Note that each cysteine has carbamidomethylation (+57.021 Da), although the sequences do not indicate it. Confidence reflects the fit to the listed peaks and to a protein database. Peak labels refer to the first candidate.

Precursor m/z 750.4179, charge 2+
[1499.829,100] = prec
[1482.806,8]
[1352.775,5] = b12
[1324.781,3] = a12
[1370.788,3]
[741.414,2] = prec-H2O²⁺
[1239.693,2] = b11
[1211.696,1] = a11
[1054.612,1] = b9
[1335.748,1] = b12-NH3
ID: VQRERVSAKNALE, probability 0.90
Elemental formula: C62H110N22O21
Neutral mass: 1498.821 Da
Residues the ladder does not order: V1-K9, N10-A11

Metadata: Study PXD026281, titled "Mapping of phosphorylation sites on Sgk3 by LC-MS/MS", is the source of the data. Sample organism: Homo sapiens. The sample: strain: HEK 293T cells (expression host); material: purified recombinant Sgk3 protein; extract: GluC digest. Proteins were subjected to digestion with Glu-C. Which instrument? Q Exactive. The software merged each recognised isotope cluster into one peak at charge 1.